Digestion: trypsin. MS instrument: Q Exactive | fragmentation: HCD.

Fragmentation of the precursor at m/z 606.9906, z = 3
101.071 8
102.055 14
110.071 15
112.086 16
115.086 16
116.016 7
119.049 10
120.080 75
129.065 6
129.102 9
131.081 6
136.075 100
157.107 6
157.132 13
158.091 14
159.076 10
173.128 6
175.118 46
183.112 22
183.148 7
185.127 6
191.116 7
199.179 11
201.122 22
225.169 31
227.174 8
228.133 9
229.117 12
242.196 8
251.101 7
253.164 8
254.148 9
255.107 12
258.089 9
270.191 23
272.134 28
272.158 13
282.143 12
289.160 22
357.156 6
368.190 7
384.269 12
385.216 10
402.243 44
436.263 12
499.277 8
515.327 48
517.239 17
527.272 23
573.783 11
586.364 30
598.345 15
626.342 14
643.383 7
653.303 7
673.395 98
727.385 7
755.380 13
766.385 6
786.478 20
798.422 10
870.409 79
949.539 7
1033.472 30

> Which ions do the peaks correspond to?
ion	m/z
y1 +R	175.118
y2 +N	289.160
y3 +L	402.243
y4 +I	515.327
y5 +A	586.364
y6 +S	673.395
y7 +L	786.478
y8 +Y	949.539
b2 +RL	270.191
b4 +PC(cam)	527.272
b5 +V	626.342
b6 +E	755.380
b7 +D	870.409
b8 +Y	1033.472
b8²⁺	517.239
b9²⁺ +L	573.783
y1-H2O	157.107
y1-NH3	158.091
y2-NH3	272.134
y3-NH3	385.216
b2-NH3	253.164
a2	242.196
a4	499.277
a5	598.345
a6	727.385
int(SA-CO)	131.081
int(AI-CO)	157.132
int(SA)	159.076
int(LS-CO)	173.128
int(LS-H2O)	183.112
int(AI)	185.127
int(IL-CO)	199.179
int(LS)	201.122
int(IL)	227.174
int(LN)	228.133
int(VE)	229.117
int(LSA-H2O)	254.148
int(PC(cam))	258.089
int(LSA)	272.158
int(PC(cam)V)	357.156
imm. E	102.055
imm. R-NH3	112.086
imm. Y	136.075

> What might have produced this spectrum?
RLPC(cam)VEDYLSAILNR
Confidence: 0.99
Next best: none found

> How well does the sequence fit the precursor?
The calculated value is m/z 606.9892, and the resulting error is +2.3 ppm.